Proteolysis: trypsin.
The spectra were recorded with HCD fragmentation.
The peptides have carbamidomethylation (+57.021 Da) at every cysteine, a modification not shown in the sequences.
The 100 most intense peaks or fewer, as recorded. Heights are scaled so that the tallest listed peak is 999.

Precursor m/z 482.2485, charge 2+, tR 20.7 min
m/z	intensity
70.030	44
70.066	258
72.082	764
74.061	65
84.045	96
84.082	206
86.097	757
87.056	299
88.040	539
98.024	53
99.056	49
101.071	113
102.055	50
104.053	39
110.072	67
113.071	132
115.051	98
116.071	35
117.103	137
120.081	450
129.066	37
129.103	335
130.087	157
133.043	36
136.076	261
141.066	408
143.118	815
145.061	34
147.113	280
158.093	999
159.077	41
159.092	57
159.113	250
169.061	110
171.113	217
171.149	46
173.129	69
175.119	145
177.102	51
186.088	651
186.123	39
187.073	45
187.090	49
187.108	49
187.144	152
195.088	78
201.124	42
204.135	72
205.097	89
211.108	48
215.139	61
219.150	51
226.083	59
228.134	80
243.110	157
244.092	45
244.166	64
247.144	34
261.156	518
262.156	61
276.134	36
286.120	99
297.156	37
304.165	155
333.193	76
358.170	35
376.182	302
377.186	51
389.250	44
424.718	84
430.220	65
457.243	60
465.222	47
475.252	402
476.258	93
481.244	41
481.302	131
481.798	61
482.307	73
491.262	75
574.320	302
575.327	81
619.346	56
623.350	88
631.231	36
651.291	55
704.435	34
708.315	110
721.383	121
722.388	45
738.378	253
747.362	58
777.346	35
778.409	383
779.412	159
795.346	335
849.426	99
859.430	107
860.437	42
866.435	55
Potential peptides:
- NAGFVVDGGK (very high)
Modified residues: none
Monoisotopic mass: 962.4821 Da
Precursor mass error: +0.3 ppm
Explained intensity: 55%
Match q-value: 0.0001
Precursor neutral mass: 962.482 Da
Order taken from the database: N1-A2
Fragment matches:
imm. V 72.082
imm. K-NH3 84.082
a1 87.056
imm. D 88.040
int. AG-CO 101.071
int. GG 115.051
imm. F 120.081
int. AG 129.066
y1-H2O 129.103
y1-NH3 130.087
y1 147.113
a2 158.093
b2-NH3 169.061
int. GF-CO 177.102
b2 186.088
y2-H2O 186.123
b2 isotope 187.090
y2-NH3 187.108
y2 204.135
int. GF 205.097
int. FV-CO 219.150
b3-NH3 226.083
b3 243.110
int. FV 247.144
y3 261.156
int. AGF 276.134
int. GFV 304.165
y4-H2O 358.170
y4 376.182
y4 isotope 377.186
y5-H2O 457.243
y5 475.252
y5 isotope 476.258
y6 574.320
y6 isotope 575.327
y7 721.383
y7 isotope 722.388
y8 778.409
y8 isotope 779.412